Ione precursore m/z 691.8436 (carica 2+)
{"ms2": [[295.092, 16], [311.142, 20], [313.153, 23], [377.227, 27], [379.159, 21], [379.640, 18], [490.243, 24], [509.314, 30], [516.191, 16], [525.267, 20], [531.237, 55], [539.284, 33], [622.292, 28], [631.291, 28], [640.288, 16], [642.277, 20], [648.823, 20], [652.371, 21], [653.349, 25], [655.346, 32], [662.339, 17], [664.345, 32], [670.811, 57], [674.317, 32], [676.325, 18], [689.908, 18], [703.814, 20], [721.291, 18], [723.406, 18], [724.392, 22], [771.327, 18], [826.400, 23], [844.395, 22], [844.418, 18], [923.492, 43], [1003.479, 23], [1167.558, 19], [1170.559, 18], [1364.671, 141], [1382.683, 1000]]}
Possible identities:
1. SKDEAEALYQTK (fairly confident)
Mods: none
Elemental formula: C59H95N15O23
Error: +0.1 ppm
Explained intensity: 62%
Bonds covered: 6 of 11
Observed mass: 1381.673 Da
Ions assigned:
b3-H2O	313.153
b5	531.237
y4	539.284
b6-H2O	642.277
y5	652.371
y6	723.406
b8-H2O	826.400
b8	844.395
y8	923.492
y10	1167.558
p	1382.683

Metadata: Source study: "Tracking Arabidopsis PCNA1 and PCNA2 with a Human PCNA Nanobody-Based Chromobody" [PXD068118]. The sample comes from Arabidopsis thaliana. The study tests whether a human PCNA nanobody-based chromobody can track the two Arabidopsis PCNA isoforms, and whether AtPCNA1 and AtPCNA2 form a complex. Flower buds from plants expressing PCNA1-TagRFP and from wild-type Col-0 controls were cross-linked and immunoprecipitated with RFP-Trap beads, and the co-purified proteins were identified by mass spectrometry. Sample conditions: material: flower buds; treatment: pull-down with RFP-Trap; extract: formaldehyde cross-linked RFP-Trap immunoprecipitate. The digestion used trypsin. The experiment used timsTOF Pro 2 as its mass spectrometer.